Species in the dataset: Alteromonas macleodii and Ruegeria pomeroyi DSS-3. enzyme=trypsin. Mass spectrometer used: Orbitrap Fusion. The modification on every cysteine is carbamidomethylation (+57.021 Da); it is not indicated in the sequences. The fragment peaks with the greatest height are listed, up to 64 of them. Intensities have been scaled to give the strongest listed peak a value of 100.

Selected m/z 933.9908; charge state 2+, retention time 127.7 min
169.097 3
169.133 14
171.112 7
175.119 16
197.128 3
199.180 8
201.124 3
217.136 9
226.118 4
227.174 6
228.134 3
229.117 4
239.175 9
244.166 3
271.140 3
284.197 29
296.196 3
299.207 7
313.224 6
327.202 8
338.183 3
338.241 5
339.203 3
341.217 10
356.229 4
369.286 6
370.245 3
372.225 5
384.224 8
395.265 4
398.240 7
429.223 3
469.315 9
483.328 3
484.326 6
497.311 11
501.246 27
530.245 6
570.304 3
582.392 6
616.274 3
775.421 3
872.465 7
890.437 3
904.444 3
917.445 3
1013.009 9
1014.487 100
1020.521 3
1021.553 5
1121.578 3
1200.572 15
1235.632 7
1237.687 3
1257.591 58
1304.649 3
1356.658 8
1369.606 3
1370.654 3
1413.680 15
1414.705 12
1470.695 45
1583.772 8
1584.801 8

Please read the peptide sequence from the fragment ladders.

With m/z 933.9908 and charge 2+, the precursor has a neutral mass of 1865.967 Da.

We read the y series from the C-terminus, starting from water plus a proton (19.018):
y1 175.119: +156.101 = R
y2 338.183: +163.064 = Y
y3 501.246: +163.063 = Y
y4 616.274: +115.028 = D
y? 917.445: +301.171 = an unassigned stretch
y? 1014.487: +97.042 = P
y? 1200.572: +186.085 = W
y? 1257.591: +57.019 = G
y? 1356.658: +99.067 = V
y? 1413.680: +57.022 = G
y? 1470.695: +57.015 = G
y? 1583.772: +113.077 = L/I
Delta (MH+ - last y): 283.20 = an unassigned stretch

b series (read from the N-terminus; start 1.007, a proton):
b2 171.112: +170.105 = perhaps A + V, or G + L/I (order unknown)
b3 284.197: +113.085 = L/I

These singly charged ions give only part of the sequence: <gap 170.105>LLGGVGWP<gap 301.171>DYYR. L stands for leucine or isoleucine, which have the same mass.

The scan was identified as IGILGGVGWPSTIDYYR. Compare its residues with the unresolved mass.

Gap 170.105 -> IG (170.106)
Gap 301.171 -> STI (301.164)
Total: 1865.968 Da calculated, 1865.967 Da from the precursor.

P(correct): 99%
Annotated peaks: 171.112 [b2]; 175.119 [y1]; 199.180 [internal IL-CO]; 201.124 [internal ID-CO]; 227.174 [internal IL]; 228.134 [internal LGG]; 229.117 [internal ID]; 271.140 [internal GGVG]; 284.197 [b3]; 327.202 [internal LGGV]; 338.183 [y2]; 341.217 [internal GILG]; 501.246 [y3]; 616.274 [y4]; 917.445 [y7]; 1014.487 [y8]; 1200.572 [y9]; 1257.591 [y10]; 1356.658 [y11]; 1413.680 [y12]; 1470.695 [y13]; 1583.772 [y14]